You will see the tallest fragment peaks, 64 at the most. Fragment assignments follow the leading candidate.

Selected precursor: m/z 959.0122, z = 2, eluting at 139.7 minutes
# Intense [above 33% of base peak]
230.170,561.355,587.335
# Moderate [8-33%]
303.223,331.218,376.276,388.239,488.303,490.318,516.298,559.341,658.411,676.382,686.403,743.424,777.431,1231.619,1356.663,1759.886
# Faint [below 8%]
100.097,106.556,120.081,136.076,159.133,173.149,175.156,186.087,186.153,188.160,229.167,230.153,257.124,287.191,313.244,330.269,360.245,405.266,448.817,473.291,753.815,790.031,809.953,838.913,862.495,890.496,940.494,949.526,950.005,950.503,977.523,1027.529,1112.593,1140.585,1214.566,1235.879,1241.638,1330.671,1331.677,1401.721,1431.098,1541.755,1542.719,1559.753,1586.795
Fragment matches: 120.081 is imm(F), 136.076 is imm(Y), 186.087 is GQ internal, 230.170 is whole tag, 257.124 is GQA internal, 303.223 is a1, 331.218 is b1, 360.245 is a2, 376.276 is y1, 388.239 is b2, 473.291 is y2-NH3, 488.303 is a3, 490.318 is y2, 516.298 is b3, 559.341 is a4, 561.355 is y3, 587.335 is b4, 658.411 is a5, 676.382 is y4, 686.403 is b5, 743.424 is b6, 777.431 is y5, 862.495 is a7, 890.496 is b7, 940.494 is y6, 949.526 is a8, 950.005 is precursor-H2O²⁺, 950.503 is precursor-NH3²⁺, 977.523 is b8, 1027.529 is y7, 1112.593 is a9, 1140.585 is b9, 1231.619 is y9, 1241.638 is b10, 1356.663 is b11, 1401.721 is y11, 1541.755 is b13, 1586.795 is y13
Peptide call: (tmt)-TGQAVGFSYTDANK(tmt) (99%)
Mods: a TMT 6/10/11-plex tag on the N-terminus and a TMT 6/10/11-plex tag on K14 | Monoisotopic mass: 1916.0045 Da | Intensity explained: 85% | Bonds covered: 13 of 13 | Observed mass: 1916.010 Da

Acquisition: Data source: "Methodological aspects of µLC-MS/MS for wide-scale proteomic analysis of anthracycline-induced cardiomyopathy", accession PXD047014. Biological source: Oryctolagus cuniculus. Recorded for this sample: strain: New Zealand White; material: left ventricular myocardium; tmt channels: daunorubicin-treated and saline control, 3 animals each. Cleavage enzyme: trypsin. Run on Q Exactive, fragmented with HCD.